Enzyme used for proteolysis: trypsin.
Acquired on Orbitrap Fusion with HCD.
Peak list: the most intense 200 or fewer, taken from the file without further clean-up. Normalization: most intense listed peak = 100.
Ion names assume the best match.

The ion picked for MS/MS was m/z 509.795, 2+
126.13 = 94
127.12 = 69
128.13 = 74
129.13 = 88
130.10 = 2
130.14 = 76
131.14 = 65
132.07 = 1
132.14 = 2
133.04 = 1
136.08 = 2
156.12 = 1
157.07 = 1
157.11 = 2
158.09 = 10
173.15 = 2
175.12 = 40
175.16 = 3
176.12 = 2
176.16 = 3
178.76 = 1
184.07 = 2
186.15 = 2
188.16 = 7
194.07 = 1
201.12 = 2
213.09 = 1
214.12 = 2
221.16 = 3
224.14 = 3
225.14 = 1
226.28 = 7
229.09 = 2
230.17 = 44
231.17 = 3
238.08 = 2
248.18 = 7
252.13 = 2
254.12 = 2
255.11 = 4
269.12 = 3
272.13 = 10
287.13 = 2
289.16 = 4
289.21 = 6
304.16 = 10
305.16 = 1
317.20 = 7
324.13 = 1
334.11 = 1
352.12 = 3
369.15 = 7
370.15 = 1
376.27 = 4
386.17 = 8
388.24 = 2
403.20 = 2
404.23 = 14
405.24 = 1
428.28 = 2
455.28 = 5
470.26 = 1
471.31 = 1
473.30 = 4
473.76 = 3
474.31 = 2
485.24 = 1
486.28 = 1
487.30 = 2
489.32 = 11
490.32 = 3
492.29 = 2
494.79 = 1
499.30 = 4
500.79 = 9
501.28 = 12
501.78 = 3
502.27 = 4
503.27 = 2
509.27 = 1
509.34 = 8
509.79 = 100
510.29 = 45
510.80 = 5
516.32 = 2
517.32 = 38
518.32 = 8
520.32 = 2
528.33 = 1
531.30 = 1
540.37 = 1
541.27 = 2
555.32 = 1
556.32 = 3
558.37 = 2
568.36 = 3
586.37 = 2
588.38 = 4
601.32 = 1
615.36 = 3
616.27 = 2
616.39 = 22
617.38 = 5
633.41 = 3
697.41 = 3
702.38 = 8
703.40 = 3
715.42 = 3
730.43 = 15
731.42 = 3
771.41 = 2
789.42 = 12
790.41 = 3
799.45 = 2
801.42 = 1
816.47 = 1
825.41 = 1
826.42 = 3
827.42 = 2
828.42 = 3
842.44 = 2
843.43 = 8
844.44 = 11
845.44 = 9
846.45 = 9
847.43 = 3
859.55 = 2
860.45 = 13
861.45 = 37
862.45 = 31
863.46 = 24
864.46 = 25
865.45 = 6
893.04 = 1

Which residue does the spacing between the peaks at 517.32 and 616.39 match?
They sit 99.07 apart, and that matches valine (V) (residue mass 99.07).

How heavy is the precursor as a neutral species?
1017.575 Da, calculated as (m/z − 1.00728) × 2.

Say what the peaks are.
| m/z | ion |
|---|---|
| 175.12 | y1+ |
| 289.16 | y2+ |
| 403.20 | y3+ |
| 502.27 | y4+ |
| 615.36 | y5+ |
| 702.38 | y6+ |
| 317.20 | b1+ |
| 404.23 | b2+ |
| 517.32 | b3+ |
| 616.39 | b4+ |
| 730.43 | b5+ |
| 157.11 | y1-H2O+ |
| 158.09 | y1-NH3+ |
| 272.13 | y2-NH3+ |
| 386.17 | y3-NH3+ |
| 485.24 | y4-NH3+ |
| 499.30 | b3-H2O+ |
| 289.21 | a1+ |
| 489.32 | a3+ |
| 500.79 | p-H2O++ |
| 501.28 | p-NH3++ |
| 509.79 | p++ |
| 230.17 | whole tag |
| 126.13 | reporter |
| 127.12 | reporter |
| 128.13 | reporter |
| 129.13 | reporter |
| 130.14 | reporter |
| 131.14 | reporter |
| 132.14 | reporter isotope |
| 176.12 | y1+ isotope |
| 231.17 | whole tag isotope |
| 405.24 | b2+ isotope |
| 490.32 | a3+ isotope |
| 501.78 | p-NH3++ isotope |
| 503.27 | y4+ isotope |
| 510.29 | p++ isotope |
| 518.32 | b3+ isotope |

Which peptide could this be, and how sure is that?
(+229.16)-SSLVNNR
Assignment confidence: 99%

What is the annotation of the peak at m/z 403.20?
The peak at m/z 403.20 comes from y3+, that is, the last 3 residues (NNR), charge 1+.